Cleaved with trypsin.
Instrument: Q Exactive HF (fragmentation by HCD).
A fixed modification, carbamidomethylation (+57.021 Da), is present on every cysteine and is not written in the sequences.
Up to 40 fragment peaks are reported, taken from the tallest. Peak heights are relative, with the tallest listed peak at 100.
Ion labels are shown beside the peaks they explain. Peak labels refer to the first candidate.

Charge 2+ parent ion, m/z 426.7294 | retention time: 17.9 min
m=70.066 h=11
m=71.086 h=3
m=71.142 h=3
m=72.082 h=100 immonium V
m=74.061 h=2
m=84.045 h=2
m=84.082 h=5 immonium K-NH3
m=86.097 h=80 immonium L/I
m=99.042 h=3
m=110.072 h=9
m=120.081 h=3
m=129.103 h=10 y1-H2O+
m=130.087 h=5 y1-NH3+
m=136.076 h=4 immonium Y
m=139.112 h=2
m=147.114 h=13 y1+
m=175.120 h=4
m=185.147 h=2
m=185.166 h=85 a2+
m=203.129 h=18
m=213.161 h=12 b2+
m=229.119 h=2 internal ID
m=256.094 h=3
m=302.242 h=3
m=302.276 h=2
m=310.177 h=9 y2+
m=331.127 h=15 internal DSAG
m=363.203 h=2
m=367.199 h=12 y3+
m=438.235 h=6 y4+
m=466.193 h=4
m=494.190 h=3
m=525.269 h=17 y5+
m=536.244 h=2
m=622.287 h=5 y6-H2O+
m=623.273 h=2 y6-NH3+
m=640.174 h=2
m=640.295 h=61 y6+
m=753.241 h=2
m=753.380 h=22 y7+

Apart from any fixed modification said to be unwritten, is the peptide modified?
Nope.

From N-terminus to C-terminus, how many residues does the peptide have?
8 amino acid residues.

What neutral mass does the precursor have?
Result 851.444 Da; calc: (m/z − 1.00728) × 2.

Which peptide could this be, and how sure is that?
{"VIDSAGYK": "99%"}

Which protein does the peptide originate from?
Polymeric immunoglobulin receptor (PIGR, A0A9L0T780), residues 277 to 284.

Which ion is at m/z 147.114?
m/z 147.114 = y1+; the last residue (K), charge 1+.